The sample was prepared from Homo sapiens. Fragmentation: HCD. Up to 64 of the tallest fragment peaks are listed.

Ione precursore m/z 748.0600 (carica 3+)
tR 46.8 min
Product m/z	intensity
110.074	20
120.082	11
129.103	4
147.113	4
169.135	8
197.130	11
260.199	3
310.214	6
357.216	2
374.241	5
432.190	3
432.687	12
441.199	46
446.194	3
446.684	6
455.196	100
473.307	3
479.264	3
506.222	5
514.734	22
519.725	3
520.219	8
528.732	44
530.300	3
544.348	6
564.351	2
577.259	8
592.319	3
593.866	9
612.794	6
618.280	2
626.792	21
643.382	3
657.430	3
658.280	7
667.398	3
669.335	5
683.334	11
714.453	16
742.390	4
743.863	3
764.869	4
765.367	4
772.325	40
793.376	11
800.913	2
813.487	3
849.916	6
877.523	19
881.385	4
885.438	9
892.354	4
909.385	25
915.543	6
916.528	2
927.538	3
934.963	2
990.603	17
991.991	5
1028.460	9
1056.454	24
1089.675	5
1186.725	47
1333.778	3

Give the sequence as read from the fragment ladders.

Converting the precursor at m/z 748.0600 (3+) to neutral mass gives 2241.158 Da.

From the C-terminus, the y series, with water plus one proton (19.018) as its origin:
y1 147.113: +128.095 = K
y2 260.199: +113.086 = L/I
y3 374.241: +114.042 = N
y4 473.307: +99.066 = V
y5 544.348: +71.041 = A
y6 657.430: +113.082 = L/I
y7 714.453: +57.023 = G
y8 877.523: +163.070 = Y
y9 990.603: +113.080 = L/I
y10 1089.675: +99.072 = V
y11 1186.725: +97.050 = P
From the last y ion to the intact peptide (MH+): 1055.44 = a gap that this step does not resolve

Starting from a proton (1.007), the b series reads from the N-terminus:
b? 658.280: +657.273 = a gap that this step does not resolve
b? 772.325: +114.045 = N
b? 909.385: +137.060 = H
b? 1056.454: +147.069 = F

These singly charged ions give only part of the sequence: {657.273}NHFPVLYGLAVNLK. L is written for L/I.

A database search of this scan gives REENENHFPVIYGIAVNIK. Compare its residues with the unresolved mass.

657.273: REENE, 657.272 by calculation
The whole peptide comes to 2241.154 Da, against 2241.158 measured.

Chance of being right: 0.99
Matched peaks: 455.196 [b7^2], 1186.725 [y11], 528.732 [b8^2], 772.325 [b6], 909.385 [b7], 1056.454 [b8], 626.792 [b10^2], 110.074 [imm. H], 877.523 [y8], 990.603 [y9], 714.453 [y7], 120.082 [imm. F], 197.130 [int PV], 793.376 [b13^2], 683.334 [b11^2], 1028.460 [a8], 593.866 [y11^2], 885.438 [b15^2], 169.135 [int PV-CO], 577.259 [b9^2], 520.219 [b8-NH3^2], 658.280 [b5], 544.348 [y5], 446.684 [b7-NH3^2], 310.214 [int PVI], 849.916 [b14^2], 374.241 [y3], 1089.675 [y10], 991.991 [b17^2], 881.385 [a7], 765.367 [b12^2 M+1], 742.390 [prec-NH3^3], 147.113 [y1], 892.354 [b7-NH3], 129.103 [y1-H2O], 764.869 [b12^2], 260.199 [y2], 446.194 [b7-H2O^2], 473.307 [y4], 519.725 [b8-H2O^2], 643.382 [int PVIYGI], 530.300 [int PVIYG], 657.430 [y6], 667.398 [y12^2], 618.280 [b10-NH3^2], 934.963 [b16^2], 357.216 [y3-NH3]